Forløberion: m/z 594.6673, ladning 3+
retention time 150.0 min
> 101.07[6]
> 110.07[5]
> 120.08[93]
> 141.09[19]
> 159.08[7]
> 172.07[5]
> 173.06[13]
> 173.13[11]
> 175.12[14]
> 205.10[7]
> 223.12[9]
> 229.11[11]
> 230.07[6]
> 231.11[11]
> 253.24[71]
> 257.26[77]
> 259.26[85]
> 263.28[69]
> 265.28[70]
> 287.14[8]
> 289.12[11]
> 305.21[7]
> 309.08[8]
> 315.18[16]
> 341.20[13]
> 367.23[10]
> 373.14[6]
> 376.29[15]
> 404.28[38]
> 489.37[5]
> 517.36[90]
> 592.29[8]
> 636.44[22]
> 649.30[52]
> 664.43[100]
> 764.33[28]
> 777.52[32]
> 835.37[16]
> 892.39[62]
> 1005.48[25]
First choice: [+304.2071]-VLFLLGADGGC[+57.0215]VTR
P(correct): 0.99
Runners-up: none found
PTMs: a TMTpro tag on the N-terminus and carbamidomethylation on C11; Formula: C73[13C]7H133N19[15N]2O22S; Precursor error: -1.7 ppm; Bonds covered: 10 of 13; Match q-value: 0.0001; Source protein: NADH-ubiquinone oxidoreductase 75 kDa subunit, mitochondrial (Ndufs1, G3HDL7); Protein positions: 544-557; Precursor neutral mass: 1780.980 Da
Ion assignments: {"immonium F": 120.08, "y1+": 175.12, "tag ion": 305.21, "a1+": 376.29, "b1+": 404.28, "a2+": 489.37, "b2+": 517.36, "y5+": 592.29, "a3+": 636.44, "y6+": 649.30, "b3+": 664.43, "y7+": 764.33, "b4+": 777.52, "y8+": 835.37, "y9+": 892.39, "y10+": 1005.48}

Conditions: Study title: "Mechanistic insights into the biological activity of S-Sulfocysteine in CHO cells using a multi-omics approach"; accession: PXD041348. The sample analysed here came from Cricetulus griseus. Peptides were produced with trypsin as the protease. Acquired on timsTOF Pro.